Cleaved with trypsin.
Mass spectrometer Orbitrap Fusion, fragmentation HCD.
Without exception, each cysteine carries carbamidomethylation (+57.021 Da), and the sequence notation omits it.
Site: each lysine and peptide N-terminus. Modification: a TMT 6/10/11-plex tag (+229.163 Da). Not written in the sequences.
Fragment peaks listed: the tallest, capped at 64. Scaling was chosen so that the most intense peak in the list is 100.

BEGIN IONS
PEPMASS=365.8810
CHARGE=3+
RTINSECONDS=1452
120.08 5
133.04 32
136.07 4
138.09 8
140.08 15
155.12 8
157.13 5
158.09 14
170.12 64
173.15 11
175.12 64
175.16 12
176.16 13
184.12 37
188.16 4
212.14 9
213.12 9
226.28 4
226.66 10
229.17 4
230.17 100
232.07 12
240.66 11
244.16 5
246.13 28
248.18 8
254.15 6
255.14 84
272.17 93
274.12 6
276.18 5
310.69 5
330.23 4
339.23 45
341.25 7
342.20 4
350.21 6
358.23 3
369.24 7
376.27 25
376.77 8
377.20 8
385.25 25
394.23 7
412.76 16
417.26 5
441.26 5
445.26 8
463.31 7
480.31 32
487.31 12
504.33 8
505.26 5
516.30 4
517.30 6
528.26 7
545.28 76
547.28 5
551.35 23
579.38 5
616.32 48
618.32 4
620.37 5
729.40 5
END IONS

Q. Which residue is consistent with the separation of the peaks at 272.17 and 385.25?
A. Taking the difference yields 113.08, in agreement with leucine or isoleucine (L/I), residue mass 113.08.

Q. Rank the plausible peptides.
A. HLACLPR [99%]

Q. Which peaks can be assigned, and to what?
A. 230.17 = cleaved tag; 272.17 = y2+; 255.14 = y2-NH3+; 545.28 = y4+; 175.12 = y1+; 616.32 = y5+; 339.23 = a1+; 184.12 = b1++; 133.04 = imm. C(cam); 480.31 = b2+; 246.13 = int. CL-CO; 385.25 = y3+; 551.35 = b3+; 158.09 = y1-NH3+; 232.07 = int. AC; 240.66 = b2++; 528.26 = y4-NH3+; 274.12 = int. CL; 729.40 = y6+; 276.18 = b3++